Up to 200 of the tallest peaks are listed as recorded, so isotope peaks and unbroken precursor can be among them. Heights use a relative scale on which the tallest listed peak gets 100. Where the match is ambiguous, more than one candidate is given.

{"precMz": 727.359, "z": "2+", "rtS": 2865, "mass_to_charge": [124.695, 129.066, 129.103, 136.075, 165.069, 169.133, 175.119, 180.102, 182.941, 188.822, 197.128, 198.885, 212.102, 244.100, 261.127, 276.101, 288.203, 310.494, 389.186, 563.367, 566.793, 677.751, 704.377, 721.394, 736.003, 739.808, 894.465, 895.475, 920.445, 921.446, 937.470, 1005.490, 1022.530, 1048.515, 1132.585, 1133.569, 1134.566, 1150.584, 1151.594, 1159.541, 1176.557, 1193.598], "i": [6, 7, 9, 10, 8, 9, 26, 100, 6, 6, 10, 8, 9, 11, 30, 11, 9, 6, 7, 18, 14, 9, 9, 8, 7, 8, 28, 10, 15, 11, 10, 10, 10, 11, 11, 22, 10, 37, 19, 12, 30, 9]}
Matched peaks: 175.12 = y1, 288.20 = y2, 721.39 = y5, 937.47 = y7, 1193.60 = y9, 261.13 = b2, 389.19 = b3, 704.38 = y5-NH3, 920.45 = y7-NH3, 1048.52 = y8-NH3, 1176.56 = y9-NH3, 197.13 = b2-CH4SO, 921.45 = y7-NH3 13C
Shortlist: {"IM[Oxidation]QQTDDK[Carbamyl]FLR": 0.35}
Observed mass: 1452.703 Da

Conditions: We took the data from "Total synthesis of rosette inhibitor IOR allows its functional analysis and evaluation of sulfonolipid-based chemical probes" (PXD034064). Protease: trypsin.